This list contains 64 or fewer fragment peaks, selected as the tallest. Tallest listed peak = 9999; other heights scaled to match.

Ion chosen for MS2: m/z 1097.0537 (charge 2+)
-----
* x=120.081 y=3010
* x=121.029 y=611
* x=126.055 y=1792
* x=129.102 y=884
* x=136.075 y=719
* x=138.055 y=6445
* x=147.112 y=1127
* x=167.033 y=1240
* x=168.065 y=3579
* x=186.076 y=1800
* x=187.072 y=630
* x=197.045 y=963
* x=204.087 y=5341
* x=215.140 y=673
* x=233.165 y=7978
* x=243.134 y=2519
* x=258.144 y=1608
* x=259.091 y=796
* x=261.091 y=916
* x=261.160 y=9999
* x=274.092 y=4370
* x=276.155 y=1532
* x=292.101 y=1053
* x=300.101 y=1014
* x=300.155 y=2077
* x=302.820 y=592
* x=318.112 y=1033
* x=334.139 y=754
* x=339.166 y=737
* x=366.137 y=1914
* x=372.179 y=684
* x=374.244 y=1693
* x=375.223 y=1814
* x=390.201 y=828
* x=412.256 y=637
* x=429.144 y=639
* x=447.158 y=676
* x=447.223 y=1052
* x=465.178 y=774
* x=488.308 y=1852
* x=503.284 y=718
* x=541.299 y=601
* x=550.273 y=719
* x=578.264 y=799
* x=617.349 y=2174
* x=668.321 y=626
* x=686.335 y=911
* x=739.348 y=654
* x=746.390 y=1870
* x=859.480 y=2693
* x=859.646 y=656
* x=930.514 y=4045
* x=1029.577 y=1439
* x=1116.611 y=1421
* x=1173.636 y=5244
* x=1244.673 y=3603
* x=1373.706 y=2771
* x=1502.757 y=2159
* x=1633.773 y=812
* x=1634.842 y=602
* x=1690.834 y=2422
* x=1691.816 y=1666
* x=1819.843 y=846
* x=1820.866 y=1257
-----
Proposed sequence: FIIEGMEEAGSVALEELVEK
How sure: high, 99%
Chemical formula: C97H157N21O34S
Calculated monoisotopic mass: 2192.0923 Da
Cleavages seen: 17 of 19
Protein: Beta-Ala-His dipeptidase (CNDP1, Q96KN2)
Residues: 193-212
Order not shown by the fragments: F1-I2, G5-M6
Ions assigned: 120.081 [imm(F)], 129.102 [y1-H2O+], 147.112 [y1+], 187.072 [internal EG], 215.140 [internal IE-CO], 233.165 [a2+], 243.134 [internal IE], 258.144 [y2-H2O+], 259.091 [internal EE], 261.091 [internal ME], 261.160 [b2+], 276.155 [y2+], 300.101 [internal EGM-H2O], 300.155 [internal IEG], 318.112 [internal EGM], 372.179 [internal LEE], 374.244 [b3+], 375.223 [y3+], 488.308 [y4+], 503.284 [b4+], 617.349 [y5+], 746.390 [y6+], 859.480 [y7+], 930.514 [y8+], 1029.577 [y9+], 1116.611 [y10+], 1173.636 [y11+], 1244.673 [y12+], 1373.706 [y13+], 1502.757 [y14+], 1690.834 [y16+], 1819.843 [y17+]

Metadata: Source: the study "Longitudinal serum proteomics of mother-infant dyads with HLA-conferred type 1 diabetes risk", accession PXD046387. Sample source (organism): Homo sapiens. Sample details: material: serum; clinical group: HLA-conferred type 1 diabetes risk; time: time of delivery. Cleaved with trypsin. Acquisition: HCD on Q Exactive HF.